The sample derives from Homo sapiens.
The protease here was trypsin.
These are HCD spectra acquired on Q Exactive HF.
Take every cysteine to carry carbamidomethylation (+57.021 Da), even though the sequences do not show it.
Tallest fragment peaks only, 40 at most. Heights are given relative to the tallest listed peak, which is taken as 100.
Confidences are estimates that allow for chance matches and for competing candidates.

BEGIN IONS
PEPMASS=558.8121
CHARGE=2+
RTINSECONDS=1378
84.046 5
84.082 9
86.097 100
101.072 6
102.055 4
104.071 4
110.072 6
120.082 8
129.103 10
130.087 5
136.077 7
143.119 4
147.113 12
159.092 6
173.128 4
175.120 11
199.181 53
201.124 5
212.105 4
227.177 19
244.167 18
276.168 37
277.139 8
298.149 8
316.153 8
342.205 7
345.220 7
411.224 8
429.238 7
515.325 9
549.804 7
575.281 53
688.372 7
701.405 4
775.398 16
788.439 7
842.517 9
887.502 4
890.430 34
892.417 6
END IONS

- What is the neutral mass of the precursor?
  1115.610 Da, from (m/z − 1.00728) × 2.

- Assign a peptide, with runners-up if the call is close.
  {"QTVSWAVTPK": "99%"}

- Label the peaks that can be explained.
  147.113	y1
244.167	y2
345.220	y3
515.325	y5
701.405	y6
788.439	y7
887.502	y8
129.103	y1-18
130.087	y1-17
342.205	y6-18^2+
212.105	b2-18
101.072	a1
549.804	prec-18^2+
84.046	Imm-Q-17
84.082	Imm-K-17
159.092	Imm-W

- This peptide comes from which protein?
  Alpha-2-macroglobulin (A2M, P01023), residues 854 to 863; the same sequence is also encoded elsewhere (other genes: 1).

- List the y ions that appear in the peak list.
  y1, y2, y3, y5, y6, y7 and y8.